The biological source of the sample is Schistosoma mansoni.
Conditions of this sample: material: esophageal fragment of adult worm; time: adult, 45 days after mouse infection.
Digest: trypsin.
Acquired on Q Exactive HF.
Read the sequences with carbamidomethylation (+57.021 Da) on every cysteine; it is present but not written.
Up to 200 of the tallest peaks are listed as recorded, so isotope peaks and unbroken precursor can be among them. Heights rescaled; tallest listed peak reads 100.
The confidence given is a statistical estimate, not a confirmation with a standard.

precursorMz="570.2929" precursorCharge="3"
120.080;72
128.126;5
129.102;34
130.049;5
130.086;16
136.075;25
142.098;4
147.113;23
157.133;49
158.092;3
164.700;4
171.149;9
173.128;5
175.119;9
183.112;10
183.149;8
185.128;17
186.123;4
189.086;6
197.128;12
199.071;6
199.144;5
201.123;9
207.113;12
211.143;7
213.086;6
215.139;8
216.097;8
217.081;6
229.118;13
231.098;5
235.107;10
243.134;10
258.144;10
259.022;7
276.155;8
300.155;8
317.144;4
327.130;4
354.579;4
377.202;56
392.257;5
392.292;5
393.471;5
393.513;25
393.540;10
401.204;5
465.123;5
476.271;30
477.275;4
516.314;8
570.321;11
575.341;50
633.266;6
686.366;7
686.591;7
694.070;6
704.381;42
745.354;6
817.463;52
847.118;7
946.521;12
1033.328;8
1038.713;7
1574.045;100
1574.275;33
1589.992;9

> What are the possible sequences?
ALDTQSFELEVVTEK
P(correct): 99%

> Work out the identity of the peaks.
* 147.113 = y1
* 276.155 = y2
* 377.202 = y3
* 476.271 = y4
* 575.341 = y5
* 704.381 = y6
* 817.463 = y7
* 185.128 = b2
* 300.155 = b3
* 401.204 = b4
* 129.102 = y1-18
* 130.086 = y1-17
* 258.144 = y2-18
* 686.366 = y6-18
* 745.354 = b7-18
* 157.133 = a2
* 171.149 = internal VV-28
* 173.128 = internal VT-28
* 183.112 = internal VT-18
* 189.086 = internal DT-28
* 199.071 = internal DT-18
* 199.144 = internal VV
* 201.123 = internal VT
* 207.113 = internal SF-28
* 213.086 = internal TE-18
* 215.139 = internal EL-28
* 216.097 = internal QS
* 217.081 = internal DT
* 229.118 = internal LD
* 231.098 = internal TE
* 235.107 = internal SF
* 243.134 = internal EL
* 317.144 = internal TQS
* 120.080 = imm F
* 477.275 = y4 isotope